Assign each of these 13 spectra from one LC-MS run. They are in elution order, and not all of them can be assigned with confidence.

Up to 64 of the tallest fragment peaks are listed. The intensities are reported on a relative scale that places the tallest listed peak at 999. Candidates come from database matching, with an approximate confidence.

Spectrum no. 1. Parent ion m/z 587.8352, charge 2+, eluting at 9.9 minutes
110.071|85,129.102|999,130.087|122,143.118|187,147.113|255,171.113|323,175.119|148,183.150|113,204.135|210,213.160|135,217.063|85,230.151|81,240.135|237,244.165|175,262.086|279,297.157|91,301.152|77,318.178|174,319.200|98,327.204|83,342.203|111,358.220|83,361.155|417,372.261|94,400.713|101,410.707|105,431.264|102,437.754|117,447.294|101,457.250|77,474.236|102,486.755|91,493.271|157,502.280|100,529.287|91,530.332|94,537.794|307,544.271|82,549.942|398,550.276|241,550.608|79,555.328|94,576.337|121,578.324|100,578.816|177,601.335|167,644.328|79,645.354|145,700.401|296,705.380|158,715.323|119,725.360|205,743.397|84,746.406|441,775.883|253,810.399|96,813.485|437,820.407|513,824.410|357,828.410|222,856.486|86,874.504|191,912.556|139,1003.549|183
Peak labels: 147.11 (y1); 204.14 (y2); 318.18 (y3); 431.26 (y4); 530.33 (y5); 645.35 (y6); 746.41 (y7); 874.50 (y8); 437.75 (y8++); 1003.55 (y9); 502.28 (y9++); 537.79 (y10++); 171.11 (b2); 644.33 (b6); 743.40 (b7); 856.49 (b8); 129.10 (y1-H2O); 130.09 (y1-NH3); 301.15 (y3-NH3); 493.27 (y9-H2O++); 529.29 (y10-NH3++); 143.12 (a2); 578.32 (precursor-H2O++); 578.82 (precursor-NH3++); 327.20 (int(VLN))
Possible peptides:
1) VAEKTDVLNGK at M+1 (99%)

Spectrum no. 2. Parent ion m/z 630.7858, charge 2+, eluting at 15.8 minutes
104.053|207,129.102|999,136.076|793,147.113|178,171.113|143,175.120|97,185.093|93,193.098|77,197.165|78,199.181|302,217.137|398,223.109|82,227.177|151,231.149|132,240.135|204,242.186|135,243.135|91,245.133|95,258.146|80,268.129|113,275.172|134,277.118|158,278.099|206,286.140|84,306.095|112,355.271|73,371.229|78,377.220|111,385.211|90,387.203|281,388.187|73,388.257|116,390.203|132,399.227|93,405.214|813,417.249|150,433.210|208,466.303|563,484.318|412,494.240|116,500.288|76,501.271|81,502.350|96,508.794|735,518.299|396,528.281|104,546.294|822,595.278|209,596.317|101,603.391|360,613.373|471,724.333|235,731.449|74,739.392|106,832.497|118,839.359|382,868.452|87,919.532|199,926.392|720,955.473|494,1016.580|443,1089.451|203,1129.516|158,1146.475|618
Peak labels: 175.12 (y1); 494.24 (y4); 724.33 (y6); 839.36 (y7); 926.39 (y8); 1089.45 (y9); 1146.48 (y10); 171.11 (b2); 104.05 (Imm-M); 136.08 (Imm-Y)
Possible peptides:
1) IGYSDETTMSR at M+1 (99%)

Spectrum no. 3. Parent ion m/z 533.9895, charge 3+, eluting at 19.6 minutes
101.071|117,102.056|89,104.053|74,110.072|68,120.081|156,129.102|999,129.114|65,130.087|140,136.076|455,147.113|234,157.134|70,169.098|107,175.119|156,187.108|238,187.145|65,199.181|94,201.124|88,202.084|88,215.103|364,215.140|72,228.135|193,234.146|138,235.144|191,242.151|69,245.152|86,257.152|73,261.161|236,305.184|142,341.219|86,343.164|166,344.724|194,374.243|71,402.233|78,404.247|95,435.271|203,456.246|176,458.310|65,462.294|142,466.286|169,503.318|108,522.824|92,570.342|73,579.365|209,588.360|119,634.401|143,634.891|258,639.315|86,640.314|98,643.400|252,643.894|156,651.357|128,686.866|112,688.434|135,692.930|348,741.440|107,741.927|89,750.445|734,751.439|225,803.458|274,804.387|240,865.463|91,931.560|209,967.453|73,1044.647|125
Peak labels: 147.11 (y1); 234.15 (y2); 305.18 (y3); 404.25 (y4); 503.32 (y5); 688.43 (y7); 344.72 (y7++); 803.46 (y8); 402.23 (y8++); 931.56 (y9); 466.29 (y9++); 1044.65 (y10); 522.82 (y10++); 579.37 (y11++); 643.40 (y12++); 692.93 (y13++); 750.45 (y14++); 215.10 (b2); 129.10 (y1-H2O); 130.09 (y1-NH3); 634.40 (y12-H2O++); 634.89 (y12-NH3++); 741.44 (y14-H2O++); 741.93 (y14-NH3++); 187.11 (a2); 228.14 (int(VQ)); 242.15 (int(QL)); 341.22 (int(VQL)); 343.16 (int(DVQ)); 456.25 (int(DVQL)); 101.07 (Imm-Q)
Possible peptides:
1) VDVQLLKDGKVVASK at M+1 (99%)

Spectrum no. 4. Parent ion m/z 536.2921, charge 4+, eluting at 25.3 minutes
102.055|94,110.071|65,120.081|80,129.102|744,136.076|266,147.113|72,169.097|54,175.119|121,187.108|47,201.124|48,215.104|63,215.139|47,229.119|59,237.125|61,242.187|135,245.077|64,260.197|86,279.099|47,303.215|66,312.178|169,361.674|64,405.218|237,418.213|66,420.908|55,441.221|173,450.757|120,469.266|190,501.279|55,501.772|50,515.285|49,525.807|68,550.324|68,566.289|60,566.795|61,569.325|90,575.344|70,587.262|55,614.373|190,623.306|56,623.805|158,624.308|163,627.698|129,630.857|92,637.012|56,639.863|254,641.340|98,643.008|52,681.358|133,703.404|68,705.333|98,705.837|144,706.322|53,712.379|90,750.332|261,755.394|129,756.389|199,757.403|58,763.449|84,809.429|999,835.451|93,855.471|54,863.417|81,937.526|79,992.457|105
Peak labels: 175.12 (y1); 312.18 (y2); 441.22 (y3); 641.34 (y5); 712.38 (y6); 809.43 (y7); 405.22 (y7++); 937.53 (y8); 469.27 (y8++); 525.81 (y9++); 575.34 (y10++); 639.86 (y11++); 835.45 (y14++); 681.36 (y17+++); 215.10 (b2); 750.33 (b6); 863.42 (b7); 992.46 (b8); 624.31 (y5-NH3); 630.86 (y11-H2O++); 187.11 (a2); 169.10 (int(PA)); 201.12 (int(SI)); 229.12 (int(EV)); 242.19 (int(LK)); 245.08 (int(DE)); 279.10 (int(DY)); 102.06 (Imm-E); 110.07 (Imm-H); 136.08 (Imm-Y)
Possible peptides:
1) VDEKDYIEVLKPASIEHR at M+1 (99%)

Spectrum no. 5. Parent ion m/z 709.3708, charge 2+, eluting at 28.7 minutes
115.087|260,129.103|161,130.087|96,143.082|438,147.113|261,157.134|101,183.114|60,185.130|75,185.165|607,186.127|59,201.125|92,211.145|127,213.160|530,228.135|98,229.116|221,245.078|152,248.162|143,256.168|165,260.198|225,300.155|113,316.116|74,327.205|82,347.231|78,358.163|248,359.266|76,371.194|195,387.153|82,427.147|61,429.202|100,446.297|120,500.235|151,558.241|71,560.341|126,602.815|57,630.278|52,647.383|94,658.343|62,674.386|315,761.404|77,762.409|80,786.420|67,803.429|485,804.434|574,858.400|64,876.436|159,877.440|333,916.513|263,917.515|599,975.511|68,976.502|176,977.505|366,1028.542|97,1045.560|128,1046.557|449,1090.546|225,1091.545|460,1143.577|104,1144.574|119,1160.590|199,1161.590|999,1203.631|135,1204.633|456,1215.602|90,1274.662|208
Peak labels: 147.11 (y1); 260.20 (y2); 359.27 (y3); 446.30 (y4); 560.34 (y5); 674.39 (y6); 803.43 (y7); 916.51 (y8); 1045.56 (y9); 1160.59 (y10); 143.08 (b2); 256.17 (b3); 371.19 (b4); 500.24 (b5); 129.10 (y1-H2O); 130.09 (y1-NH3); 1028.54 (y9-NH3); 115.09 (a2); 300.16 (int(ALD)); 358.16 (int(LDE)); 429.20 (int(ALDE)); 804.43 (y7 M+1); 917.52 (y8 M+1); 1046.56 (y9 M+1); 1161.59 (y10 M+1)
Possible peptides:
1) AALDELENNSVLK at M+2 (90%)

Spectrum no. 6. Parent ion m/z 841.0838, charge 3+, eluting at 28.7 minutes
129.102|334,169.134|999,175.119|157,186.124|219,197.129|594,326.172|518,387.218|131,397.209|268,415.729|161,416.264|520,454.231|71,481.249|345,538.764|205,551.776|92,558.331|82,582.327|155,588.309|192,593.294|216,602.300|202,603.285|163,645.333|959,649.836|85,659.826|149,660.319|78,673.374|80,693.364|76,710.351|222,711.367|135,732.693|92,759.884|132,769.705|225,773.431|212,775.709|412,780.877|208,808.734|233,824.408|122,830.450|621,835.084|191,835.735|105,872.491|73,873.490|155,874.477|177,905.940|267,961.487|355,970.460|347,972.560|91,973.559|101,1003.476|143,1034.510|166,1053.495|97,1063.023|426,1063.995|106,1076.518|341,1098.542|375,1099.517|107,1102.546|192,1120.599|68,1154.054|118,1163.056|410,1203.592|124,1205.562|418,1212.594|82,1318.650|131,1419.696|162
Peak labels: nothing assigned
Possible peptides: unidentified

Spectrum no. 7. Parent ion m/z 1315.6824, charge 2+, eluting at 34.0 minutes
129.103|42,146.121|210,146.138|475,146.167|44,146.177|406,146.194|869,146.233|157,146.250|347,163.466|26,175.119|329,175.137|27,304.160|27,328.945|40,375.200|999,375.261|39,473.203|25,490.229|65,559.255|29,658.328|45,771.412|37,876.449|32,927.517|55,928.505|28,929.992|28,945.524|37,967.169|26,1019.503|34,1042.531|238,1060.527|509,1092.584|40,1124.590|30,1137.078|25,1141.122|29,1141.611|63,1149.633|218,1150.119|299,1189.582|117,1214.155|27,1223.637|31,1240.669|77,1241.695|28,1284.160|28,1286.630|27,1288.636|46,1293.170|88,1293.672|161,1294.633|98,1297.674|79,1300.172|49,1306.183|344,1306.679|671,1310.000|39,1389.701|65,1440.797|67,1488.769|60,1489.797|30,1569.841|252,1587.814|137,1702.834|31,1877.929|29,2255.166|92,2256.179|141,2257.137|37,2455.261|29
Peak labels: 175.12 (y1); 304.16 (y2); 375.20 (y3); 490.23 (y4); 876.45 (y8); 1060.53 (y10); 1189.58 (y11); 1288.64 (y12); 1389.70 (y13); 1488.77 (y14); 1587.81 (y15); 1702.83 (y16); 929.99 (y17++); 1092.58 (y20++); 1149.63 (y21++); 1214.16 (y22++); 559.26 (b5); 658.33 (b6); 771.41 (b7); 927.52 (b8); 1042.53 (b9); 1141.61 (b10); 1240.67 (b11); 1440.80 (b13); 1569.84 (b14); 2255.17 (b21); 2455.26 (b23); 473.20 (y4-NH3); 1141.12 (y21-NH3++); 1124.59 (b10-NH3); 1223.64 (b11-NH3); 1306.18 (precursor-H2O++); 1306.68 (precursor-NH3++); 2256.18 (b21 M+1)
Possible peptides:
1) MAENLVIRDVVTVEPSSSVLDAER at M+1 (99%)

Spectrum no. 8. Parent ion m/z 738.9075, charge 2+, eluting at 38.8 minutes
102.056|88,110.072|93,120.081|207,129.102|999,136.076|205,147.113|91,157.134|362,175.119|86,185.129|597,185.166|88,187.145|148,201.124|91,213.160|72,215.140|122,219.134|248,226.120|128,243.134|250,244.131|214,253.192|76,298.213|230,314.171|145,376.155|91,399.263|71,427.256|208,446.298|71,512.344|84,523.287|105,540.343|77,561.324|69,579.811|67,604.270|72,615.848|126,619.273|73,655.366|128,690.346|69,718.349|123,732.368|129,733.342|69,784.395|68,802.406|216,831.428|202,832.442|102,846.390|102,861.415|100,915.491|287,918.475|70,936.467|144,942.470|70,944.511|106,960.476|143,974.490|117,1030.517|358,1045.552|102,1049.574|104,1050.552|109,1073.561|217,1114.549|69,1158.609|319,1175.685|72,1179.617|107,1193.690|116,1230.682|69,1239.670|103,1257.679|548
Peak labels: 219.13 (y2); 446.30 (y4); 561.32 (y5); 936.47 (y8); 185.13 (b2); 298.21 (b3); 427.26 (b4); 540.34 (b5); 655.37 (b6); 802.41 (b7); 915.49 (b8); 1030.52 (b9); 1158.61 (b10); 579.81 (b10++); 1257.68 (b11); 201.12 (y2-H2O); 918.48 (y8-H2O); 784.40 (b7-H2O); 1239.67 (b11-H2O); 157.13 (a2); 399.26 (a4); 512.34 (a5); 185.17 (int(VI-CO)); 213.16 (int(VI)); 215.14 (int(LE-CO)); 243.13 (int(LE)); 244.13 (int(DK)); 314.17 (int(ALE)); 376.16 (int(LDM(+15.99))); 102.06 (Imm-E)
Possible peptides:
1) LALELDM(+15.99)IDKVIS at M+1 (99%)

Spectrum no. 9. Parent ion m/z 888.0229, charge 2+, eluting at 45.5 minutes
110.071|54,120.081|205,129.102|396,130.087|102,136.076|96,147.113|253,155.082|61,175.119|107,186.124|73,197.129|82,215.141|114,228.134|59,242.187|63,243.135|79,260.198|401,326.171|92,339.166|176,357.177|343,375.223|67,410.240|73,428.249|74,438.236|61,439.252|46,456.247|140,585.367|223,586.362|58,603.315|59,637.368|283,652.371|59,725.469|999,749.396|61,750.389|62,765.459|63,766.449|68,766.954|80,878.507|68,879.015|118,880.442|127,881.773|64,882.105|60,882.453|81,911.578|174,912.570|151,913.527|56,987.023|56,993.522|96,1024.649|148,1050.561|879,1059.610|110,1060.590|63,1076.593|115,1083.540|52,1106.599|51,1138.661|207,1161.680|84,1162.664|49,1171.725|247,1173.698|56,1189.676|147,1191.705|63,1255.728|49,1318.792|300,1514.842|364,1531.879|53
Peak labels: 147.11 (y1); 260.20 (y2); 375.22 (y3); 585.37 (y5); 911.58 (y8); 1024.65 (y9); 1171.73 (y10); 586.36 (y10++); 1318.79 (y11); 766.45 (y13++); 243.14 (b2); 357.18 (b3); 456.25 (b4); 603.32 (b5); 750.39 (b6); 1076.59 (b9); 1189.68 (b10); 1514.84 (b13); 129.10 (y1-H2O); 130.09 (y1-NH3); 242.19 (y2-H2O); 339.17 (b3-H2O); 438.24 (b4-H2O); 215.14 (a2); 428.25 (a4); 1161.68 (a10); 878.51 (precursor-H2O++); 879.02 (precursor-NH3++); 228.13 (int(LN)); 326.17 (int(PLD)); 120.08 (Imm-F); 766.95 (y13++ M+1)
Possible peptides:
1) ELNVFFLGRIPLDIK at M+1 (99%)

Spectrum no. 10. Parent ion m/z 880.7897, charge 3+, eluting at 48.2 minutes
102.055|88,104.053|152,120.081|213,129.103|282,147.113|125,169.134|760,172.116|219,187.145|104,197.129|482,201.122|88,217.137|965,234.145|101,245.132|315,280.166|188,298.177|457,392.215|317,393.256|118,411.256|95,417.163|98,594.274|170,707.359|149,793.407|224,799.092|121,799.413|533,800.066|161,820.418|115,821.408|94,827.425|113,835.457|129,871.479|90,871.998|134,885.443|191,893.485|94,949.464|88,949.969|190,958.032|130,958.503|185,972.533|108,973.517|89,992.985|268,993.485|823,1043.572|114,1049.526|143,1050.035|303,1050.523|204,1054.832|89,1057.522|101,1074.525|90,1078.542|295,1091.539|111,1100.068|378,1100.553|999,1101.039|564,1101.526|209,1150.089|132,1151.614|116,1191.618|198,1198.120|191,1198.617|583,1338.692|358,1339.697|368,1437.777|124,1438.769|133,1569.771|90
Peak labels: 147.11 (y1); 234.15 (y2); 392.22 (y4); 594.27 (y6); 707.36 (y7); 835.46 (y8); 1078.54 (y10); 1191.62 (y11); 1338.69 (y12); 1437.78 (y13); 820.42 (y15++); 949.46 (y17++); 992.99 (y18++); 1049.53 (y19++); 1198.12 (y22++); 245.13 (b2); 129.10 (y1-H2O); 1091.54 (y20-NH3++); 217.14 (a2); 280.17 (int(PVT-H2O)); 298.18 (int(PVT)); 417.16 (int(SEEA)); 102.06 (Imm-E); 104.05 (Imm-M); 120.08 (Imm-F); 949.97 (y17++ M+1); 993.49 (y18++ M+1); 1050.04 (y19++ M+1); 1198.62 (y22++ M+1); 1339.70 (y12 M+1); 1438.77 (y13 M+1)
Possible peptides:
1) MIPVTISEEAMVFINEKISDTGSK at M+1 (99%)

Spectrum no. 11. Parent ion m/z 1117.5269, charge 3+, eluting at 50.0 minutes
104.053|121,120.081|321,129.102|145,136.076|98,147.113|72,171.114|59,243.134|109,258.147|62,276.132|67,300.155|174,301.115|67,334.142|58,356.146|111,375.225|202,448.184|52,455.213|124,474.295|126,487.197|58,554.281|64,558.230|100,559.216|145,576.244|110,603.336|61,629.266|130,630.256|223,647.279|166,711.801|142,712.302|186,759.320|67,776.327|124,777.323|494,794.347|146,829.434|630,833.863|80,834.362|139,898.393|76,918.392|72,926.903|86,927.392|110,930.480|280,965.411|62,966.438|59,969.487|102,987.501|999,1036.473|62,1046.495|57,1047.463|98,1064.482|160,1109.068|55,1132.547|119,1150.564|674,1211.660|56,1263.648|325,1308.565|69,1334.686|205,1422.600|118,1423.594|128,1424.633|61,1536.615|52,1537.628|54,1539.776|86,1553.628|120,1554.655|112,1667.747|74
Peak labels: 147.11 (y1); 375.23 (y3); 474.30 (y4); 603.34 (y5); 829.43 (y7); 930.48 (y8); 987.50 (y9); 1150.56 (y10); 1263.65 (y11); 1334.69 (y12); 301.12 (b3); 448.18 (b4); 576.24 (b6); 647.28 (b7); 794.35 (b8); 965.41 (b10); 1064.48 (b11); 1308.57 (b13); 1422.60 (b14); 129.10 (y1-H2O); 258.15 (y2-H2O); 969.49 (y9-H2O); 1132.55 (y10-H2O); 487.20 (b5-H2O); 558.23 (b6-H2O); 559.22 (b6-NH3); 629.27 (b7-H2O); 630.26 (b7-NH3); 777.32 (b8-NH3); 1047.46 (b11-NH3); 243.13 (int(LE)); 300.16 (int(LEG)); 334.14 (int(EGF)); 356.15 (int(PEE)); 455.21 (int(PEEV)); 554.28 (int(PEEVV)); 104.05 (Imm-M); 120.08 (Imm-F); 136.08 (Imm-Y); 1423.59 (b14 M+1)
Possible peptides:
1) EGNFGAAFGNVDENM(+15.99)LEGFALYGTPEEVVEK at M+1 (90%)

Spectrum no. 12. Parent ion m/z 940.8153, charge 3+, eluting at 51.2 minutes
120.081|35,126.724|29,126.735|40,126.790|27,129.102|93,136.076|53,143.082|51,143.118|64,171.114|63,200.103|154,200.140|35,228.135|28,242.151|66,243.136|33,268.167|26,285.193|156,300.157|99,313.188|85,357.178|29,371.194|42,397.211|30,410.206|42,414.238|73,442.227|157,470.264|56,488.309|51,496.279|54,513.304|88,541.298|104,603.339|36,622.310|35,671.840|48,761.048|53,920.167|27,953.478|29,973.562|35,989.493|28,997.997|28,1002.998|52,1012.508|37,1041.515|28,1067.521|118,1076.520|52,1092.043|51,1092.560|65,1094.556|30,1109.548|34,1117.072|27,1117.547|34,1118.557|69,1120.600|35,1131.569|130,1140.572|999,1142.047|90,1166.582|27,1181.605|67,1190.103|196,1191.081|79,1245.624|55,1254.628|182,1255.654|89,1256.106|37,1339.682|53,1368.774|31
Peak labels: 488.31 (y4); 603.34 (y5); 973.56 (y8); 998.00 (y19++); 1041.52 (y20++); 1092.04 (y21++); 1140.57 (y22++); 1190.10 (y23++); 1254.63 (y24++); 1339.68 (y26++); 143.08 (b2); 200.10 (b3); 313.19 (b4); 442.23 (b5); 541.30 (b6); 1109.55 (b23++); 129.10 (y1-H2O); 953.48 (y18-H2O++); 989.49 (y19-NH3++); 1131.57 (y22-H2O++); 1181.61 (y23-NH3++); 1245.62 (y24-H2O++); 285.19 (a4); 414.24 (a5); 513.30 (a6); 143.12 (int(GL-CO)); 171.11 (int(GL)); 242.15 (int(AGL)); 243.14 (int(LE)); 300.16 (int(GLE)); 357.18 (int(PTSA)); 371.19 (int(AGLE)); 470.26 (int(PTSAI))
Possible peptides:
1) AAGLEVPTSAIAVVAEGSADELKDLVEK plus a calcium ion in place of two protons (+37.947 Da), site not determined (40%)

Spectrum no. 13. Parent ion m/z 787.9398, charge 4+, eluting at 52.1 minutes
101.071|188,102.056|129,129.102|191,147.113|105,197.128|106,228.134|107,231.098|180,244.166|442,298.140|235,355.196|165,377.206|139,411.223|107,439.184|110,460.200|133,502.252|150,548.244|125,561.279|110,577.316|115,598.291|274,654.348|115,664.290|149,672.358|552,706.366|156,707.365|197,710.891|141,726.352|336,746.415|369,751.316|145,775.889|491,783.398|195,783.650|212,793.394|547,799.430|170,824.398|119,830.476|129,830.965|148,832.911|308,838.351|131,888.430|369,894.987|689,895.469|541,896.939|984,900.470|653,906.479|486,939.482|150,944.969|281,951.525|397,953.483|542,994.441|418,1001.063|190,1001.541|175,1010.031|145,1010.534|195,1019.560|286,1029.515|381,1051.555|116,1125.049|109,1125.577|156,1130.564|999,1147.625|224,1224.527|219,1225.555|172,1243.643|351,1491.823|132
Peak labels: 147.11 (y1); 377.21 (y3); 577.32 (y5); 706.37 (y6); 793.39 (y7); 906.48 (y8); 1019.56 (y9); 1147.63 (y10); 654.35 (b12++); 710.89 (b13++); 1491.82 (b14); 746.42 (b14++); 894.99 (b17++); 951.53 (b18++); 1001.06 (b19++); 129.10 (y1-H2O); 1001.54 (y9-H2O); 102.06 (a1); 228.13 (int(GLG)); 298.14 (int(PAE)); 411.22 (int(PAEL)); 101.07 (Imm-Q); 707.37 (y6 M+1)
Possible peptides:
1) EGLGKKPYLYSAIAPAELVQLISESITEK at M+1 (90%)

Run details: Species in the dataset: Nitratidesulfovibrio vulgaris str. Hildenborough and Methanococcus maripaludis S2. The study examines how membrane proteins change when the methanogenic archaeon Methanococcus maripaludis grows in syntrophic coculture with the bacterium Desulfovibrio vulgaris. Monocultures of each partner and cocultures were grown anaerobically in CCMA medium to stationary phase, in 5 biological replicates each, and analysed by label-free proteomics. Sample conditions: treatment: monoculture; material: whole cells; medium: CCMA medium, anaerobic, 37 °C; time: stationary phase. Protein digestion was performed with trypsin. These are HCD spectra acquired on Orbitrap Exploris 480.